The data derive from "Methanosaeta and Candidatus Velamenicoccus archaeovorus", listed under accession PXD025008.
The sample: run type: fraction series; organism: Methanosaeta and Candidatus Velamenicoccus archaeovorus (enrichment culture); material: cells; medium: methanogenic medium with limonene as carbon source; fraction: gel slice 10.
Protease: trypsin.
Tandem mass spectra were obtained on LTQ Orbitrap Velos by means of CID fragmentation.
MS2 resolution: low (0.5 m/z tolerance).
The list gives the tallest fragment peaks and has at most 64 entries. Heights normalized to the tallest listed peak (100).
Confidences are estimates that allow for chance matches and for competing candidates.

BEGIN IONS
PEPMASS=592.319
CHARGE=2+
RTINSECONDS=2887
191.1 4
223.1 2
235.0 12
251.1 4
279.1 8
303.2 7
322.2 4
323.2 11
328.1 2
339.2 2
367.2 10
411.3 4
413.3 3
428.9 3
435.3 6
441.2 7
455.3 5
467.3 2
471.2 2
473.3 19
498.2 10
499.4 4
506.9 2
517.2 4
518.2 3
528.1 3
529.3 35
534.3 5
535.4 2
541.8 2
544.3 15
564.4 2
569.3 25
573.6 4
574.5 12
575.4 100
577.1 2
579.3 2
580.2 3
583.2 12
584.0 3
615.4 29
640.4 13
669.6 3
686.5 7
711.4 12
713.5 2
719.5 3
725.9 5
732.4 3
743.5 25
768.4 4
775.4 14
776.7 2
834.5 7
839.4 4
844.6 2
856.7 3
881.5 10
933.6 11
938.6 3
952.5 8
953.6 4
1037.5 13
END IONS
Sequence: (-17.03)-QSELGAAAGLGVK
Chance of being right: 99%
Modified residues: cyclisation to pyroglutamate on the N-terminus | Formula: C51H86N14O18 | Calculated monoisotopic mass: 1182.6245 Da | Backbone bonds with an ion: 10 of 12 | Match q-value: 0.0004 | Neutral mass: 1182.623 Da
Peak annotations: [(303.2, "y3"), (328.1, "b3"), (413.3, "a4"), (441.2, "b4"), (455.3, "y5-H2O"), (473.3, "y5"), (498.2, "b5"), (499.4, "b5 isotope"), (544.3, "y6"), (569.3, "b6"), (583.2, "precursor-H2O^2"), (615.4, "y7"), (640.4, "b7"), (686.5, "y8"), (711.4, "b8"), (743.5, "y9"), (768.4, "b9"), (856.7, "y10"), (881.5, "b10"), (938.6, "b11"), (1037.5, "b12")]